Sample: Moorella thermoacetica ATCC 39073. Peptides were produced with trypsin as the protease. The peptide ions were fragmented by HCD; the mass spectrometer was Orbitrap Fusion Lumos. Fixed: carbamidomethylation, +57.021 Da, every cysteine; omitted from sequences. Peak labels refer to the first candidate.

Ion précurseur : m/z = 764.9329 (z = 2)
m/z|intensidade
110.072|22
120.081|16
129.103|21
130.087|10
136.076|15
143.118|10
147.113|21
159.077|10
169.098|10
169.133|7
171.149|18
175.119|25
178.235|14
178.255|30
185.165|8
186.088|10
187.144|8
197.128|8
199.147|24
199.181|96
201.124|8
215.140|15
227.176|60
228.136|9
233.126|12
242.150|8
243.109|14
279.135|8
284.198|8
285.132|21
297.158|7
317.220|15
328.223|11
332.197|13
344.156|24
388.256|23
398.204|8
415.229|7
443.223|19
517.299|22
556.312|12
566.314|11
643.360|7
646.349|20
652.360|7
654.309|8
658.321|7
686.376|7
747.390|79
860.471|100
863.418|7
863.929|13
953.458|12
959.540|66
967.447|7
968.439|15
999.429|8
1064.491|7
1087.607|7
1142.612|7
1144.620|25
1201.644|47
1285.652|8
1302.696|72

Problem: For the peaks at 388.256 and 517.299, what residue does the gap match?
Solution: Gap: 129.043 | Match: glutamate (E) | Residue mass: 129.043

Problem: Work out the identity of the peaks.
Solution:
147.113  y1 +K
317.220  y3 +GL
388.256  y4 +A
517.299  y5 +E
646.349  y6 +E
747.390  y7 +T
860.471  y8 +I
959.540  y9 +V
1087.607  y10 +Q
1144.620  y11 +G
1201.644  y12 +G
1302.696  y13 +T
227.176  b2 +IL
328.223  b3 +T
129.103  y1-H2O
130.087  y1-NH3
1285.652  y13-NH3
652.360  b7-NH3
199.181  a2
159.077  int. TG
186.088  int. GQ
187.144  int. LT-CO
197.128  int. LT-H2O
215.140  int. LT
228.136  int. QV
242.150  int. AGL
243.109  int. GGQ
344.156  int. TGGQ

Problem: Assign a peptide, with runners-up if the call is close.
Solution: ILTGGQVITEEAGLK
Estimated confidence: 99%
Other possibilities: nothing close

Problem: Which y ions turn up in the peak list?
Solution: y1, y3, y4, y5, y6, y7, y8, y9, y10, y11, y12 and y13.

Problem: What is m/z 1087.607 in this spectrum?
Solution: The peak at m/z 1087.607 is y10: the last 10 residues (QVITEEAGLK), charge 1+.